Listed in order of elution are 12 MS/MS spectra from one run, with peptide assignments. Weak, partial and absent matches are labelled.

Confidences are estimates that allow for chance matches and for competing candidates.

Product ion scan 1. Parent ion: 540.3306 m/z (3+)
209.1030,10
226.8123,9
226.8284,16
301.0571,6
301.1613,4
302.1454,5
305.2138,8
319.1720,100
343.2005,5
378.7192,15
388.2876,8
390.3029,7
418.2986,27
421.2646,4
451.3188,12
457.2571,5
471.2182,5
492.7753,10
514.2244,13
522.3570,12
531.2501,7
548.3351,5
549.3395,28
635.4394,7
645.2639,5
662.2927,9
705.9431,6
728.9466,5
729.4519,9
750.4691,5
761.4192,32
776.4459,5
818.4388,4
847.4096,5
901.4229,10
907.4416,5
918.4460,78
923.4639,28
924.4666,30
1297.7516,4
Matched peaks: y1 +K[+304.2071] 451.32 | y2 +A 522.36 | y3 +L 635.44 | y4 +D 750.47 | y7²⁺ +K[+304.2071]DL 705.94 | b2 +AH 209.10 | b4²⁺ +K[+304.2071]D 378.72 | b6²⁺ +LD 492.78 | whole tag 305.21
Sequences that fit:
1. AHK[+304.2071]DLDLAK[+304.2071] (probable)
Cleavages seen: 6 of 8

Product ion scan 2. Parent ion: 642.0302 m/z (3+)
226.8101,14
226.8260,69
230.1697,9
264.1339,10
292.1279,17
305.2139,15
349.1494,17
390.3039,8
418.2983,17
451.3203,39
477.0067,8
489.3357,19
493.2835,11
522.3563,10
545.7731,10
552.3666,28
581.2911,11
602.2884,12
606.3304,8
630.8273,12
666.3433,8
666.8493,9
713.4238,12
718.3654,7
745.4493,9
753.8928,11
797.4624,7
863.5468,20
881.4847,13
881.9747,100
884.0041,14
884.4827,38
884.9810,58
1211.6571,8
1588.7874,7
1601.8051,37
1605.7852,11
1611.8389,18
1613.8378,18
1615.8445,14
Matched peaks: y1 +K[+304.2071] 451.32 | y2 +A 522.36 | y7²⁺ 493.28 | y9 +PE 1211.66 | y9²⁺ 606.33 | y11²⁺ +HS 718.37 | y12²⁺ +A 753.89 | b1 +[+304.2071]-L 418.30 | b2 +A 489.34 | b4 +HS 713.42 | b7²⁺ +PEE[+21.9819] 545.77 | b8²⁺ +A 581.29 | b9²⁺ +V 630.83 | b10²⁺ +A 666.34 | a1 390.30 | whole tag 305.21 | b10²⁺ M+1 666.85
Sequences that fit:
1. [+304.2071]-LAHSPEEAVAAAK[+304.2071] + a sodium ion in place of a proton (+21.982 Da) (site open) (probable)

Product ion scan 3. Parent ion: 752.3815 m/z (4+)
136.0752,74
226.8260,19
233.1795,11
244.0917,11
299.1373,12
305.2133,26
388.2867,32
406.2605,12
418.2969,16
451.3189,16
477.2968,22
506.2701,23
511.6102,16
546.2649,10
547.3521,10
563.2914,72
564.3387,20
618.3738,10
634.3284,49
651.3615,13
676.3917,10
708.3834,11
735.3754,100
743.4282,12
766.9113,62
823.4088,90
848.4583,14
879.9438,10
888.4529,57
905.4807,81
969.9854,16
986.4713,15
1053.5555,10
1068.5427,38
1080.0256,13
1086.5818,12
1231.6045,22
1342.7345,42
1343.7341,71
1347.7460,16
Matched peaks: y4 506.27 | y5 +G 563.29 | y6 +A 634.33 | y7 +T 735.38 | y8 +I 848.46 | y9 +G 905.48 | y10 +Y 1068.54 | y11 +Y 1231.60 | b1 +[+304.2071]-T 406.26 | b2 +A 477.30 | b4 +SS 651.36 | b5 +G 708.38 | b6 +D 823.41 | b7 +Y 986.47 | b9²⁺ +NK[+304.2071] 766.91 | b11²⁺ +N[+0.9840]Q 888.45 | b12²⁺ +Y 969.99 | b14²⁺ +YG 1080.03 | y5-NH3 546.26 | b11-NH3²⁺ 879.94 | int(N[+0.9840]Q) 244.09 | int(NK[+304.2071]) 547.35 | int(K[+304.2071]N[+0.9840]Q) 676.39 | imm. Y 136.08 | whole tag 305.21
Sequences that fit:
1. [+304.2071]-TASSGDYNK[+304.2071]N[+0.9840]QYYGITAGPAYR (uncertain)
2. [+304.2071]-TASSGDYNK[+304.2071]NQ[+0.9840]YYGITAGPAYR (uncertain)
Same sequence; the site is what is uncertain.

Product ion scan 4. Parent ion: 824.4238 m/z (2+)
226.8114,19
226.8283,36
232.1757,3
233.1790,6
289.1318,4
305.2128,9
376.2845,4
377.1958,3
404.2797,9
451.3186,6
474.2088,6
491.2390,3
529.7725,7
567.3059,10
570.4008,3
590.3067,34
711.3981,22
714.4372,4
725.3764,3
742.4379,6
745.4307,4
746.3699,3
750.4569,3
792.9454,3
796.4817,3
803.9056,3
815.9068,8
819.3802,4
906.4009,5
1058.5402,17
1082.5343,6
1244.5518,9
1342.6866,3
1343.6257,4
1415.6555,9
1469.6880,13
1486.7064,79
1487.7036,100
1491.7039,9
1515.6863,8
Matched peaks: y3 +AMR 377.20 | y4 +N 491.24 | y5 +V 590.31 | y7 +ND 819.38 | y8 +S 906.40 | y11 +D[-18.0106]QL 1244.55 | b1 +[+304.2071]-V 404.28 | b4 +D[-18.0106]QL 742.44 | b7 +SND 1058.54 | b10 +VNA 1342.69 | y2-NH3 289.13 | y4-NH3 474.21 | a1 376.28 | precursor-NH3²⁺ 815.91 | whole tag 305.21
Sequences that fit:
1. [+304.2071]-VD[-18.0106]QLSNDVNAMR (probable)
Cleavages seen: 7 of 11

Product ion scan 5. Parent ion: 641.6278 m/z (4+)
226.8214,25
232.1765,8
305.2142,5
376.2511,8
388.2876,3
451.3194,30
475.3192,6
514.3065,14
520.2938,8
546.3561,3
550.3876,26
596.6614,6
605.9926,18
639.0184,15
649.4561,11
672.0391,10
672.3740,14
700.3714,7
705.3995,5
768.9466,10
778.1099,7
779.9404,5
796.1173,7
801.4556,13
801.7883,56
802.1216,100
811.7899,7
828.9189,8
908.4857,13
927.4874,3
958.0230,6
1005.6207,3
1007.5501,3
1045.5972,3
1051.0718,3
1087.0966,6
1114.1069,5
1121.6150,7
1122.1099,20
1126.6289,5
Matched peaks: y1 +K[+304.2071] 451.32 | y2 +V 550.39 | y3 +V 649.46 | y7²⁺ 514.31 | b1 +[+304.2071]-A 376.25 | b2 +V 475.32 | b3 +A 546.36 | b10²⁺ 768.95 | b13²⁺ +GAE[+21.9819] 908.49 | b14²⁺ +V 958.02 | b15²⁺ +V 1007.55 | whole tag 305.21
Sequences that fit:
1. [+304.2071]-AVAEGASK[+304.2071]VDGAEVVVK[+304.2071] and a sodium ion in place of a proton (+21.982 Da), position not fixed by the fragments (probable)

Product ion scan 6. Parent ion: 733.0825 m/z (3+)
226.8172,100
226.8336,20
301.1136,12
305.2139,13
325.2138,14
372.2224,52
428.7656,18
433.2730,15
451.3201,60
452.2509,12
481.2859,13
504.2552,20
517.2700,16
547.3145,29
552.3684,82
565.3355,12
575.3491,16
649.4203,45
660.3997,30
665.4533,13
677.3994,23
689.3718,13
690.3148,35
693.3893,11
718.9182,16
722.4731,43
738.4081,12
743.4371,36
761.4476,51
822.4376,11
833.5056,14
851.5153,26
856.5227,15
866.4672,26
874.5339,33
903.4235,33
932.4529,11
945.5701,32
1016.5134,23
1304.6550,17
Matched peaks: y1 +K[+304.2071] 451.32 | y2 +T 552.37 | y3 +L 665.45 | y4 +G 722.47 | y5 +E 851.52 | b2 +[+304.2071]-GA 433.27 | b3 +N 547.31 | b4 +L 660.40 | b5 +T 761.45 | b6 +L 874.53 | b7 +A 945.57 | y5-H2O 833.51 | y6-H2O²⁺ 481.29 | b5-H2O 743.44 | b6-H2O 856.52 | int(N[+0.9840]GQ) 301.11 | whole tag 305.21
Sequences that fit:
1. [+304.2071]-GANLTLATN[+0.9840]GQEGLTK[+304.2071] (probable)
Cleavages seen: 11 of 15

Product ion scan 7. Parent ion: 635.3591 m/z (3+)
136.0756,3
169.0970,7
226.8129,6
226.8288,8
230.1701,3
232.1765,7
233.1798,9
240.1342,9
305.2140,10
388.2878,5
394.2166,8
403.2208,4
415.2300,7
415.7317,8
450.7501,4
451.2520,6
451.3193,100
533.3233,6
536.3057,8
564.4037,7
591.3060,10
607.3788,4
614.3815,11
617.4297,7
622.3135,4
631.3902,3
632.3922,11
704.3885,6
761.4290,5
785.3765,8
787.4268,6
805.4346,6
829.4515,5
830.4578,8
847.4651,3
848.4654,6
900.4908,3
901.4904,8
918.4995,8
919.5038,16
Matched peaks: y1 +K[+304.2071] 451.32 | y2 +Y 614.38 | b3 +[+304.2071]-GNN[+0.9840] 591.31 | b4 +L 704.39 | b5 +T 805.43 | b5-H2O 787.43 | imm. Y 136.08 | whole tag 305.21
Sequences that fit:
1. [+304.2071]-GNN[+0.9840]LTVSADLYK[+304.2071] (uncertain)
2. [+304.2071]-GN[+0.9840]NLTVSADLYK[+304.2071] (outside chance)
Same sequence; the site is what is uncertain.

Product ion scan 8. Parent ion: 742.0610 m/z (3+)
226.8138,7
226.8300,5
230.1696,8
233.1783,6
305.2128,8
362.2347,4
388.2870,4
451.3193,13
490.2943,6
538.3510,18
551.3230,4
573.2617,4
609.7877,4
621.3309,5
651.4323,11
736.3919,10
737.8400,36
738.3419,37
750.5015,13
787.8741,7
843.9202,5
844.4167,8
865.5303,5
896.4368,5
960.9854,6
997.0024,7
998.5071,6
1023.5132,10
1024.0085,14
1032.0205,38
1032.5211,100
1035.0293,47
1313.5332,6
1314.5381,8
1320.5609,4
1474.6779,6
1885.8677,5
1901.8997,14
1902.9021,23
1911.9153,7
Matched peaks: y1 +K[+304.2071] 451.32 | y2 +S 538.35 | y3 +L 651.43 | y4 +V 750.50 | y5 +D 865.53 | b1 +[+304.2071]-G 362.23 | b2 +Q 490.29 | b3 +M 621.33 | b11 1474.68 | precursor-NH3³⁺ 736.39 | whole tag 305.21
Sequences that fit:
1. [+304.2071]-GQMNTSAETIDVLSK[+304.2071], carrying a sodium ion in place of a proton (+21.982 Da) at an undetermined site (probable)

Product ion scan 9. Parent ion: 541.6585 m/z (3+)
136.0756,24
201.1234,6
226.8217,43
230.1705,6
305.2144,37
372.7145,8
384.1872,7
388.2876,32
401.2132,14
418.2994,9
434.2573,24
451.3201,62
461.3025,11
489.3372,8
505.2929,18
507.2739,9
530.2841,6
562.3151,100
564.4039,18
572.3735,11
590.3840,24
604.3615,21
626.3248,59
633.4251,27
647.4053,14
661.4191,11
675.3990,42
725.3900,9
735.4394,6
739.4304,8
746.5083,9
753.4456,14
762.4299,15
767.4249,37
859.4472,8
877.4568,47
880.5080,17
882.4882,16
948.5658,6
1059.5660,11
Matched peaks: y1 +K[+304.2071] 451.32 | y2 +L 564.40 | y3 +S[-18.0106] 633.43 | y4 +L 746.51 | y6 +SD 948.57 | b1 +[+304.2071]-E 434.26 | b2 +A 505.29 | b3 +G 562.32 | b4 +L 675.40 | b5 +S 762.43 | b6 +D 877.46 | b8 +LS[-18.0106] 1059.57 | b6-H2O 859.45 | a4 647.41 | int(LS) 201.12 | whole tag 305.21
Sequences that fit:
1. [+304.2071]-EAGLSDLS[-18.0106]LK[+304.2071] (probable)
Cleavages seen: 9 of 9

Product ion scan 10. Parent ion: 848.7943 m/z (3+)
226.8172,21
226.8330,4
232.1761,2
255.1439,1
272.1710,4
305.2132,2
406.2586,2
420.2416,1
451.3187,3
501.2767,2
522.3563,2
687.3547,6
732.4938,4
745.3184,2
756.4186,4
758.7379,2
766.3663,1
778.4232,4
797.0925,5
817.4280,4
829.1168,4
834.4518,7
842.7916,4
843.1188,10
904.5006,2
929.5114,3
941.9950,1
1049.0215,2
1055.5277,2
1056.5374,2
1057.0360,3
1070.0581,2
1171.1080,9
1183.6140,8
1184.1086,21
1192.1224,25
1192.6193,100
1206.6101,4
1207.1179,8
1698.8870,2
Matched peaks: y2 +PR 272.17 | y4 +TQ 501.28 | y5 +W 687.35 | y9²⁺ 756.42 | y12²⁺ +IEE 942.00 | y14²⁺ +QQ 1070.06 | b1 +[+304.2071]-T 406.26 | b5 904.50 | b10²⁺ 929.51 | y2-NH3 255.14 | precursor-H2O³⁺ 842.79 | precursor-NH3³⁺ 843.12 | whole tag 305.21
Sequences that fit:
1. [+304.2071]-TQQIEELQK[+304.2071]EWTQPR and a sodium ion in place of a proton (+21.982 Da), position not fixed by the fragments (uncertain)

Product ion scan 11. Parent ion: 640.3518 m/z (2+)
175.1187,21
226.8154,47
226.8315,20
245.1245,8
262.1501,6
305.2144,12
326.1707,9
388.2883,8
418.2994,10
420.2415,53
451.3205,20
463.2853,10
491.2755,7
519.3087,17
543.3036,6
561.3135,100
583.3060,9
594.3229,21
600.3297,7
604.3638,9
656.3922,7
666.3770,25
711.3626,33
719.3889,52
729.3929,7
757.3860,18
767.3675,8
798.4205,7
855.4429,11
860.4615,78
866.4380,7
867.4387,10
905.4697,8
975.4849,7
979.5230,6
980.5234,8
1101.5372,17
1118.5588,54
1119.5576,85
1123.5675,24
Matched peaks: y1 +R 175.12 | y2 +S 262.15 | y4 +WL 561.31 | y7 +AID 860.46 | b1 +[+304.2071]-N[+0.9840] 420.24 | b2 +A 491.28 | b3 +I 604.36 | b4 +D 719.39 | b5 +W 905.47 | y2-NH3 245.12 | y4-H2O 543.30 | a2 463.29 | whole tag 305.21
Sequences that fit:
1. [+304.2071]-N[+0.9840]AIDWLSR (secure)
Cleavages seen: 7 of 7

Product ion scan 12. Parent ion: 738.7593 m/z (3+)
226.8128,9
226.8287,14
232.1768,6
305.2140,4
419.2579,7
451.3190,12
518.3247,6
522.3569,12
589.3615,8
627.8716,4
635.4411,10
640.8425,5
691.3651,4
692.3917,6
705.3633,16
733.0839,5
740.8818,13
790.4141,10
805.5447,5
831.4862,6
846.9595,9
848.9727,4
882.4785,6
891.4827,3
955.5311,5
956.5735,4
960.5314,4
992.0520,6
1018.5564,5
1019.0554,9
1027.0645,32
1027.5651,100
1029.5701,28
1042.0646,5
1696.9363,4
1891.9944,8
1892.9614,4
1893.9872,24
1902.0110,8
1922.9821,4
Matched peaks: y1 +K[+304.2071] 451.32 | y2 +A 522.36 | y3 +L 635.44 | y5 +AV 805.54 | y6 +E[+21.9819] 956.57 | y9²⁺ +QAV 627.87 | y10²⁺ +E 692.39 | y13 +ALE 1696.94 | y13²⁺ 848.97 | b1 +[+304.2071]-N 419.26 | b2 +V 518.32 | b3 +A 589.36 | b5 +LE 831.49 | b6 +E 960.53 | precursor-NH3³⁺ 733.08 | whole tag 305.21
Sequences that fit:
1. [+304.2071]-NVALEEQAVEAVLAK[+304.2071], carrying a sodium ion in place of a proton (+21.982 Da) at an undetermined site (probable)

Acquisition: The protein sample was treated with trypsin for digestion. The spectra were recorded on Orbitrap Fusion Lumos.